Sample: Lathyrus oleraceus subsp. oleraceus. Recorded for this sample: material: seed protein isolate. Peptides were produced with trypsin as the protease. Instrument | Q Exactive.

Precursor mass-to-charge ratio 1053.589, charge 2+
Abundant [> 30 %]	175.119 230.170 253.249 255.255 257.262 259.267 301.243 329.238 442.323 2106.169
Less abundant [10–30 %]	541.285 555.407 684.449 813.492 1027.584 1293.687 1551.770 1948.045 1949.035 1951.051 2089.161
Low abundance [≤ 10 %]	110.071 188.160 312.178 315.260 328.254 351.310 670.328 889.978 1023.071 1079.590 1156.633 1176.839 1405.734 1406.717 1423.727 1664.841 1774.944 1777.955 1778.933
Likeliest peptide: [+229.1629]-VLLEEHEK[+229.1629]ETQHR
Probability correct: 99%
Alternative assignments: none
Molecular formula: C86[13C]8H154N24[15N]2O28; Matched intensity: 53%; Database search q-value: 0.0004; Order not fixed by the main ion series: T10-Q11
Assignments: immonium H 110.071 | y1 175.119 | tag ion 230.170 | a1 301.243 | y2 312.178 | b1 329.238 | b2 442.323 | y4 541.285 | b3 555.407 | y5 670.328 | b4 684.449 | b5 813.492 | y6 1027.584 | b7 1079.590 | y7 1156.633 | y8 1293.687 | y10 1551.770 | y11 1664.841 | prec 2106.169